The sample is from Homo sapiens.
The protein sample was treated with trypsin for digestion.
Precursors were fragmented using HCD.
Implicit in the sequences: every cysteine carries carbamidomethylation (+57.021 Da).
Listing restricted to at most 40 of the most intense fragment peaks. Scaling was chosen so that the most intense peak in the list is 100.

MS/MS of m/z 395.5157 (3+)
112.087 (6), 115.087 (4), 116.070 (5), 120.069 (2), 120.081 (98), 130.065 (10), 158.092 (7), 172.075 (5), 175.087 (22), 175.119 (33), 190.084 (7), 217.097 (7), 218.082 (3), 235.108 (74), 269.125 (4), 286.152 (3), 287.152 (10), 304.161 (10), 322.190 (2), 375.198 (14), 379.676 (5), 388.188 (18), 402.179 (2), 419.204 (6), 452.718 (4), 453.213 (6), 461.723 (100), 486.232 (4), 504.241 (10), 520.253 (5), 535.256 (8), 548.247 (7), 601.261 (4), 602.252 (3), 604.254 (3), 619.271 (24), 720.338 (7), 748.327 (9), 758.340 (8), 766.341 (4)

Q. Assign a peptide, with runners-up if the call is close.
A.
* DFFRDEAER (prob. 99%)

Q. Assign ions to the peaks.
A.
- 461.723: y7^2+
- 120.081: F immonium
- 235.108: a2
- 175.119: y1
- 619.271: y5
- 388.188: y6^2+
- 375.198: y3
- 304.161: y2
- 504.241: y4
- 535.256: y8^2+
- 758.340: y6-17
- 158.092: y1-17
- 548.247: int FRDE
- 453.213: y7-17^2+
- 112.087: R-17 immonium
- 419.204: int FRD
- 379.676: y6-17^2+
- 486.232: y4-18
- 601.261: y5-18
- 452.718: y7-18^2+
- 286.152: y2-18

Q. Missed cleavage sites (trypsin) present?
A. Yes: after R4 (1 in all).

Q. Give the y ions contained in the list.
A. y1, y2, y3, y4, y5, y6, y7 and y8.

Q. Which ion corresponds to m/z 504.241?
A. m/z 504.241 is identified as y4, representing the last 4 residues (EAER), charge 1+.

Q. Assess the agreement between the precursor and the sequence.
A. Calculation gives m/z 395.5159, hence an error of -0.4 ppm.